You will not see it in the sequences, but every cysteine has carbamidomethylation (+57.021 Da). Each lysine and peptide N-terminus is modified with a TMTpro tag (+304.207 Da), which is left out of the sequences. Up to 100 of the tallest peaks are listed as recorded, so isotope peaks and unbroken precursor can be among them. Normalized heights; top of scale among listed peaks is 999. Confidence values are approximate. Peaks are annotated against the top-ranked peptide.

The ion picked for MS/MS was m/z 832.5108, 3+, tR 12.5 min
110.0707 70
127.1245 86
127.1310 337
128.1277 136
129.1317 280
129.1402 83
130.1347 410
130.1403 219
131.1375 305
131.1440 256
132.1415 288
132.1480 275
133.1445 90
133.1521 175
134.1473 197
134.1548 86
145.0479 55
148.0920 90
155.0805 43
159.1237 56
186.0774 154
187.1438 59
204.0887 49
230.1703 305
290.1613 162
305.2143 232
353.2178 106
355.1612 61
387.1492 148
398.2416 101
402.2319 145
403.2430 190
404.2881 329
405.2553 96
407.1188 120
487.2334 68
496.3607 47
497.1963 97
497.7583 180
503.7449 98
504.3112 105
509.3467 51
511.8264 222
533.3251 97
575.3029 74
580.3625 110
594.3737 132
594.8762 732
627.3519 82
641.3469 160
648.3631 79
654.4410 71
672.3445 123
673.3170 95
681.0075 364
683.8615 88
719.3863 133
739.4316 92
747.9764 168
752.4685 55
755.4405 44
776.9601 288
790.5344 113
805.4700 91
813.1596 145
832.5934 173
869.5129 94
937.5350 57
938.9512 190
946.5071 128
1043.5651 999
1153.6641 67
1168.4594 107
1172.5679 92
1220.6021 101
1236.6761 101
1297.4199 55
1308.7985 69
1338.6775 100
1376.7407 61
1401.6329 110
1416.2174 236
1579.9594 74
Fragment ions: y4 (805.4700); y4(2+) (403.2430); y9 (1308.7985); b1 +V (404.2881); b4 +FGF (755.4405); b5(2+) +K (594.3737); b8(2+) +PPI (747.9764); whole tag (305.2143); tag reporter (127.1245); tag reporter (127.1310); tag reporter (128.1277); tag reporter (129.1317); tag reporter (129.1402); tag reporter (130.1347); tag reporter (130.1403); tag reporter (131.1375); tag reporter (131.1440); tag reporter (132.1415); tag reporter (132.1480); tag reporter (133.1445); tag reporter (133.1521); tag reporter (134.1473); tag reporter (134.1548)
Best candidate: VFGFKPPIPVPEQK
Probability correct: 90%
Modifications: only the fixed ones
Theoretical neutral mass: 2494.5133 Da
Matched intensity: 35%
Backbone bonds with an ion: 5 of 13
Protein's organism: Homo sapiens
Precursor neutral mass: 2494.511 Da
Residues whose order the peaks leave open: F2-F4, P6-I8, P9-V10, P11-K14

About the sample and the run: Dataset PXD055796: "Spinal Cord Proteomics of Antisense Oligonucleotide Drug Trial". The specimen is from Homo sapiens. Urea lysis, LysC/trypsin digestion, HLB desalting, TMT labelling with a pooled internal standard per batch, high-pH reversed-phase offline fractionation, nano C18 180-min gradient, data-dependent HCD MS/MS on Orbitrap Astral. The peptides result from digestion with trypsin. MS instrument: Orbitrap Astral | fragmentation: HCD.